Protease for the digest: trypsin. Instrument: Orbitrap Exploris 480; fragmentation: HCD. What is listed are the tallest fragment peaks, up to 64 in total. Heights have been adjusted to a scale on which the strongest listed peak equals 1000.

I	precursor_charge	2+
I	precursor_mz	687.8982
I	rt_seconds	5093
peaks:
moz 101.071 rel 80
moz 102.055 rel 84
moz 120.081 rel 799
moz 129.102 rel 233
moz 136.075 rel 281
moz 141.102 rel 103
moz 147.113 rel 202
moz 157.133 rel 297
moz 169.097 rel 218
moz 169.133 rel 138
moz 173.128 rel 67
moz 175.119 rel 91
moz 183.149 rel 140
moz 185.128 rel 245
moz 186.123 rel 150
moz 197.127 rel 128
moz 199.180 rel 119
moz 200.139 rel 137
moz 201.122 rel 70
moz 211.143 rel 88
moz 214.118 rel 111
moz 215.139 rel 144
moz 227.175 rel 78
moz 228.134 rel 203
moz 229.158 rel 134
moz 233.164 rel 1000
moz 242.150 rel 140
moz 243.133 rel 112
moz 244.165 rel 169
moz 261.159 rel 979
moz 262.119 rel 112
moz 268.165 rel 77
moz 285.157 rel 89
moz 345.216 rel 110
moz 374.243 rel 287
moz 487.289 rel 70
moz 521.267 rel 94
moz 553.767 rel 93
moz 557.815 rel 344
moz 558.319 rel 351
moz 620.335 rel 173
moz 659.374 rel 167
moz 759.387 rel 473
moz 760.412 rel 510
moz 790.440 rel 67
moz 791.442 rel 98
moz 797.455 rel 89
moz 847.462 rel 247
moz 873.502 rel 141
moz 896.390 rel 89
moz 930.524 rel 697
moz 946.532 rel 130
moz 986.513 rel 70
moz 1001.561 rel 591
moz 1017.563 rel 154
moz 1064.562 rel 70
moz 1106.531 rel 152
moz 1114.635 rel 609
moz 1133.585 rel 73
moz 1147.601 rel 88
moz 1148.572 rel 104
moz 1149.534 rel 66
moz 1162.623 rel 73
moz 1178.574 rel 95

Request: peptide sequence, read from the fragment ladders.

Neutral mass 1373.782 Da (precursor m/z 687.8982, 2+).

With water plus a proton (19.018) as the starting point, the y ladder from the C-terminus reads:
y1 147.113: +128.095 = K
y2 244.165: +97.052 = P
y3 345.216: +101.051 = T
y5 487.289: +142.073 = perhaps A + A
y6 558.319: +71.030 = A
y7 659.374: +101.055 = T
y8 760.412: +101.038 = T
y9 873.502: +113.090 = L/I
y10 930.524: +57.022 = G
y11 1001.561: +71.037 = A
y12 1114.635: +113.074 = L/I
Going from the last y ion to the whole peptide (MH+): 260.15 = perhaps F + L/I (order unknown)

b ions read from the N-terminal end; the starting point is a proton (1.007):
b2 261.159: +260.152 = perhaps F + L/I (order unknown)
b3 374.243: +113.084 = L/I

Reading, N- to C-terminus: [gap 260.152]LAGLTTA[gap 142.073]TPK (unresolved stretches are given as masses). I and L are not distinguished.

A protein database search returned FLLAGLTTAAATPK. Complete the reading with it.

FL weighs 260.152, for the gap of 260.152.
AA weighs 142.074, for the gap of 142.073.
The whole peptide comes to 1373.792 Da, against 1373.782 measured.

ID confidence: good
Fragment assignments: imm. F 120.081; y1-18 129.102; y1 147.113; internal LA-28 157.133; internal LA 185.128; internal LT-18 197.127; internal LL-28 199.180; internal AAA 214.118; internal LT 215.139; internal LL 227.175; a2 233.164; internal LAG 242.150; y2 244.165; b2 261.159; y3 345.216; b3 374.243; y5 487.289; y6 558.319; y7 659.374; y8 760.412; y9 873.502; y10 930.524; y11 1001.561; y12 1114.635